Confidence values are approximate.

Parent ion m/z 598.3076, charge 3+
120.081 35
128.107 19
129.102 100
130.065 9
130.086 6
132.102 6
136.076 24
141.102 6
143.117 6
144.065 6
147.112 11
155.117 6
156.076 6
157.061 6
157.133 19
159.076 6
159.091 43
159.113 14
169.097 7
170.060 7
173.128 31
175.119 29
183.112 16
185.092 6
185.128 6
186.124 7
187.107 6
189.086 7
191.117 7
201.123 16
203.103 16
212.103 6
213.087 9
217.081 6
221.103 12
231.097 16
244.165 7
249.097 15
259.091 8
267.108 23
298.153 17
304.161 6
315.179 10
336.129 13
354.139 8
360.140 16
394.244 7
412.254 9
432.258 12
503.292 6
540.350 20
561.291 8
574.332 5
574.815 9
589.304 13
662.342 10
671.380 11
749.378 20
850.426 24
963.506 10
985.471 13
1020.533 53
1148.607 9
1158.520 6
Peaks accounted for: 175.119: y1; 304.161: y2; 432.258: y3; 561.291: y4; 662.342: y5; 749.378: y6; 850.426: y7; 963.506: y8; 1020.533: y9; 574.815: y10^2; 201.123: b2; 183.112: b2-H2O; 173.128: a2; 360.140: internal-TEE; 159.091: imm W
Best match: VTEEWKGLTSTEKER (confident, 99%)
Theoretical neutral mass: 1791.9003 Da; Error: +0.4 ppm

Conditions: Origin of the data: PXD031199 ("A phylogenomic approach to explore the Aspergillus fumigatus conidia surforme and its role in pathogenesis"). Sample conditions: material: conidial surface peptides (trypsin shaving); medium: potato dextrose agar. Cleaved with trypsin. The instrument was Q Exactive HF.